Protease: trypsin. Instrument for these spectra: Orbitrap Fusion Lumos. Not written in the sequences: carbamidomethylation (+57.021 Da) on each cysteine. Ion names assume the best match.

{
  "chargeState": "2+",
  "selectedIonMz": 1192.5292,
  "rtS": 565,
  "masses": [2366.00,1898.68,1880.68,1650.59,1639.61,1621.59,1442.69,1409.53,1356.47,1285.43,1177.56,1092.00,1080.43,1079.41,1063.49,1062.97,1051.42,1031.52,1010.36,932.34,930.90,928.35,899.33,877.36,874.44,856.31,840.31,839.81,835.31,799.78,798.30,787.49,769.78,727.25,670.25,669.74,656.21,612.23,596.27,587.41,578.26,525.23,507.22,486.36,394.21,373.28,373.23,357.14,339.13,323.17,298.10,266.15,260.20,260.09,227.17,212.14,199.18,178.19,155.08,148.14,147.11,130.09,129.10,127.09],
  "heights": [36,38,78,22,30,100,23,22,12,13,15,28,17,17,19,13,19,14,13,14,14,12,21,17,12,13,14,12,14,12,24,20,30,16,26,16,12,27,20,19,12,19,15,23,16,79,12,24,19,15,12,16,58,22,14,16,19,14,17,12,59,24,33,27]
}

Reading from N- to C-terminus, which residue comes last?
Lysine (K).

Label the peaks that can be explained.
147.11: y1 | 260.20: y2 | 373.28: y3 | 486.36: y4 | 587.41: y5 | 787.49: y7 | 1177.56: y10 | 1442.69: y12 | 1062.97: y19^2 | 260.09: b3 | 357.14: b4 | 525.23: b6 | 596.27: b7 | 1079.41: b11 | 899.33: b17^2 | 1898.68: b18 | 129.10: y1-H2O | 130.09: y1-NH3 | 339.13: b4-H2O | 507.22: b6-H2O | 578.26: b7-H2O | 1650.59: b16-H2O | 1880.68: b18-H2O | 1051.42: a11 | 127.09: int(GP-CO) | 155.08: int(GP) | 199.18: int(IL-CO) | 227.17: int(IL) | 266.15: int(PPA) | 323.17: int(GPPA)

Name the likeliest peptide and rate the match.
SDGPPAACDAHQCDDAETILLK
Estimated confidence: very strong, 99%
Also possible: none close